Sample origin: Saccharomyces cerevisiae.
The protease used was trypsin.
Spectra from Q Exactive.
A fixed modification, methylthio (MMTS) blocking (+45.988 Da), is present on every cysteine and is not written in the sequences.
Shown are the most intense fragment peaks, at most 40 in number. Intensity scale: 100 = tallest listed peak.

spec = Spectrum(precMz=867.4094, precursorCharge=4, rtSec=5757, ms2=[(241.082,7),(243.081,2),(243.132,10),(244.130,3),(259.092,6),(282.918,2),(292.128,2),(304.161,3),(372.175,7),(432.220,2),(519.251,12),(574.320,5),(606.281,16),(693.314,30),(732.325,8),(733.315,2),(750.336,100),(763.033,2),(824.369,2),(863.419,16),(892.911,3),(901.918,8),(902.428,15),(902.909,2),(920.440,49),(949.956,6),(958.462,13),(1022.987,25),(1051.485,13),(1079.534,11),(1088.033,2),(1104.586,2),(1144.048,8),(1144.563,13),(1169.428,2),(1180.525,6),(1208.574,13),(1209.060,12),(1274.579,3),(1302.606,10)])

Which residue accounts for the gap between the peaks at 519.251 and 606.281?
gap=87.030; residue=serine (S); residue mass=87.032

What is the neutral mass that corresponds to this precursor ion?
3465.608 Da, the result of (m/z minus 1.00728) times 4.

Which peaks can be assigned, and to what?
304.16 -> y2 +ER, 432.22 -> y3 +Q, 519.25 -> y4 +S, 606.28 -> y5 +S, 693.31 -> y6 +S, 750.34 -> y7 +G, 863.42 -> y8 +I, 920.44 -> y9 +G, 1051.49 -> y10 +M, 1180.53 -> y11 +E, 574.32 -> b5, 901.92 -> b16^2, 958.46 -> b17^2 +I, 1022.99 -> b18^2 +E, 1079.53 -> b19^2 +L, 1144.05 -> b20^2 +E, 763.03 -> b20^3, 1208.57 -> b21^2 +E, 1302.61 -> b23^2 +MG, 732.33 -> y7-H2O, 733.32 -> y7-NH3, 902.43 -> y9-H2O, 824.37 -> y15-NH3^2, 892.91 -> b16-H2O^2, 949.96 -> b17-NH3^2, 241.08 -> int. EE-H2O, 243.13 -> int. IE, 244.13 -> int. DK, 259.09 -> int. EE, 372.18 -> int. ELE

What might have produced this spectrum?
TTDKKPVADRTEDDETIELEEMGIGSSSQER
Reliability: almost certain
Other candidates: n/a